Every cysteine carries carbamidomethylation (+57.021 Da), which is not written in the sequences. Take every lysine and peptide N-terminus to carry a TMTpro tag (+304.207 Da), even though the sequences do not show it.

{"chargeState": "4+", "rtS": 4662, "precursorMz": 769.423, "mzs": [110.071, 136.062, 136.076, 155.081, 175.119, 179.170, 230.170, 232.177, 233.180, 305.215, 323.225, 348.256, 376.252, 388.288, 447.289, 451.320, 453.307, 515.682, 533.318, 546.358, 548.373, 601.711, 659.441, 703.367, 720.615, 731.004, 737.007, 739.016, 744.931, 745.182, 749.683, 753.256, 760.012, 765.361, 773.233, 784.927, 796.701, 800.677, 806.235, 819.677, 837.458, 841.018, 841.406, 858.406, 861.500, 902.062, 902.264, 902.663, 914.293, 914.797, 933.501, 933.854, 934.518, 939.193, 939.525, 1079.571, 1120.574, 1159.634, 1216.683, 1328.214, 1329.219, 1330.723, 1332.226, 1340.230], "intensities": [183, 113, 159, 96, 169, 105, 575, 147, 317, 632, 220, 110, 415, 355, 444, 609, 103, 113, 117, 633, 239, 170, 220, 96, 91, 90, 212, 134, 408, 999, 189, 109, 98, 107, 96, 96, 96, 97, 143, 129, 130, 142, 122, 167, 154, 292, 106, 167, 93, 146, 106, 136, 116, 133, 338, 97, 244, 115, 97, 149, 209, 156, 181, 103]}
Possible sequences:
#1 AAVLSDS(ph)EDEEKASAKK (leaning)
#2 AAVLSDSEDEEKAS(ph)AKK (doubtful)
The fragments leave the site open.
From protein: Protein IWS1 homolog (IWS1, Q96ST2); Location: 394-410
Fragment matches under the best match: {"intact tag": 305.22, "a1": 348.26, "b1": 376.25, "b2": 447.29, "y1": 451.32, "y6^3": 515.68, "b3": 546.36, "y8^3": 601.71, "b4": 659.44, "parent-H3PO4^4": 744.93, "parent-H3PO4^4 isotope": 745.18, "b6": 861.50, "y8^2": 902.06, "y13-H3PO4^2": 1159.63}

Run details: The sample derives from Homo sapiens. Sample details: material: cortical organoids. Digest: trypsin. Note that the data were acquired on Orbitrap Fusion Lumos with HCD fragmentation.